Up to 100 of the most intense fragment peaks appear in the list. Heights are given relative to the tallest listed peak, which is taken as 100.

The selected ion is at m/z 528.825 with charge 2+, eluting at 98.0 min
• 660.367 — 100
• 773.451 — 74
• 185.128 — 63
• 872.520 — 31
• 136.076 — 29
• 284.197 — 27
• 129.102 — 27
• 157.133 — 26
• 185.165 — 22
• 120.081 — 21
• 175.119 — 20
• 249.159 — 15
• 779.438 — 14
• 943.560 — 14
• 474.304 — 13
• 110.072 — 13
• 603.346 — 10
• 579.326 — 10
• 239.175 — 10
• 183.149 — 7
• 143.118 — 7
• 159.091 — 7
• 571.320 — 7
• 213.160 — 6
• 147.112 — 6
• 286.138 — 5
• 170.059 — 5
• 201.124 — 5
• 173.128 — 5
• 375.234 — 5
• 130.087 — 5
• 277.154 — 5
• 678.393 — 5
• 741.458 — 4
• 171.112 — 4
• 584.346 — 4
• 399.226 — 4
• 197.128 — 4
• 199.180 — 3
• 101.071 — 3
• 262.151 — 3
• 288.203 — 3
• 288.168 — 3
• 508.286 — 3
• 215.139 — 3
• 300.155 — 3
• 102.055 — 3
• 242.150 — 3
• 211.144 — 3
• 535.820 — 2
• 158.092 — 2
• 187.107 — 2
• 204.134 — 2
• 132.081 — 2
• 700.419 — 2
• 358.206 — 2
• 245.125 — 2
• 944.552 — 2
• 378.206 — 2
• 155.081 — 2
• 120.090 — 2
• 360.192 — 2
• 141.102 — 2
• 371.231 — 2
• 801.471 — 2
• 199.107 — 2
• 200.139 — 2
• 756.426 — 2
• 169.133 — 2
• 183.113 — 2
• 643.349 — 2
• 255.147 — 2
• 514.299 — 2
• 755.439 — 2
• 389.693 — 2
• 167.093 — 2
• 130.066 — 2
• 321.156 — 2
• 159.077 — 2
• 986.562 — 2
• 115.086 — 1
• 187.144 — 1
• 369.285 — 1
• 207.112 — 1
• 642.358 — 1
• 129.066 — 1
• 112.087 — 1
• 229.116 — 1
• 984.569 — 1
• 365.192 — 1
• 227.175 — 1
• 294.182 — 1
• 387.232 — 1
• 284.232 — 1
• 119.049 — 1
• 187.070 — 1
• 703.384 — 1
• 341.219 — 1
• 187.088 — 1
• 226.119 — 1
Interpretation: LAVIGEVLSR (high, 99%)
Modified residues: none
Theoretical neutral mass: 1055.6339 Da
Matched intensity: 62%
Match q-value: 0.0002
Species: Mus musculus
Precursor neutral mass: 1055.635 Da
Residues whose order the peaks leave open: none
Peak annotations:
660.367	y6+
773.451	y7+
185.128	b2+
872.520	y8+
284.197	b3+
157.133	a2+
185.165	internal VI-CO
175.119	y1+
943.560	y9+
474.304	y4+
603.346	y5+
143.118	internal AV-CO
213.160	internal VI
286.138	internal GEV
201.124	internal LS
173.128	internal LS-CO
375.234	y3+
171.112	internal AV
399.226	internal VIGE
262.151	y2+
300.155	internal IGE
102.055	imm E
158.092	y1-NH3+
358.206	y3-NH3+
245.125	y2-NH3+
756.426	y7-NH3+
183.113	internal LS-H2O
755.439	y7-H2O+
159.077	internal GE-CO
642.358	y6-H2O+
112.087	imm R-NH3
229.116	internal EV
387.232	y7++
187.070	internal GE
341.219	internal AVIG

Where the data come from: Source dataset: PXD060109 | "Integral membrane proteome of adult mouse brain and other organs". The material is from Mus musculus. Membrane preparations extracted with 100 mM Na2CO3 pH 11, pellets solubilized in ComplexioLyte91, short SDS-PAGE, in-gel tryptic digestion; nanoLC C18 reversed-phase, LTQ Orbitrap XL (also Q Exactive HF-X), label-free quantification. Experimental condition: genotype: wild type; material: lung; extract: integral membrane fraction (carbonate-extracted); time: adult. Protein cleavage by trypsin.